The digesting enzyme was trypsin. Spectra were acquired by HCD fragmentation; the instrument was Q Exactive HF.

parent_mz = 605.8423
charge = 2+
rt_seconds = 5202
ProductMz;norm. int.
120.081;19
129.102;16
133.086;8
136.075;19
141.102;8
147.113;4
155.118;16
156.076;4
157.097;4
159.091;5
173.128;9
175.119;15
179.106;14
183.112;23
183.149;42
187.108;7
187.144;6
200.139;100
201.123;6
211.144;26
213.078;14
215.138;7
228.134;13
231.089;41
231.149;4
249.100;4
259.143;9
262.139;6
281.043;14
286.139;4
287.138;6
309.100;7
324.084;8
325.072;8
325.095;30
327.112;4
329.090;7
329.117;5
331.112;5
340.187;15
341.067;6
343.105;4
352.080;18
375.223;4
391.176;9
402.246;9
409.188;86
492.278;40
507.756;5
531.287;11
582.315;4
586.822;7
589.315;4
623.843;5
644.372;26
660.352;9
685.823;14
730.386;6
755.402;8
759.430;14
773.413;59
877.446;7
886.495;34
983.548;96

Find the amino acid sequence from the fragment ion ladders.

The precursor, m/z 605.8423 with charge state 2+, has neutral mass 1209.670 Da.

From a start of water plus a proton (19.018), the y ions read from the C-terminal end:
y1 175.119: +156.101 = R
y3 402.246: +227.127 = a gap that may be A + R, or L/I + N, or Q + V (this step gives no order)
y4 531.287: +129.041 = E
y5 644.372: +113.085 = L/I
y6 773.413: +129.041 = E
y7 886.495: +113.082 = L/I
y8 983.548: +97.053 = P
Going from the last y ion to the whole peptide (MH+): 227.13 = a gap that may be A + R, or L/I + N, or Q + V (this step gives no order)

So far the sequence reads <gap 227.13>PLELE<gap 227.127>R, with masses in place of the unread parts. Leu and Ile weigh the same, so both are written L.

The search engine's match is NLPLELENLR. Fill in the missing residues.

227.13: NL, 227.127 by calculation
227.127: NL, 227.127 by calculation
Calculated mass 1209.672 Da; observed 1209.670 Da.

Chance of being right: 0.99
Peak labels: {"y1": 175.119, "y3": 402.246, "y4": 531.287, "y5": 644.372, "y6": 773.413, "y7": 886.495, "y8": 983.548, "y8++": 492.278, "b2": 228.134, "y6-H2O": 755.402, "a2": 200.139, "int PLE": 340.187, "int PLELE": 582.315}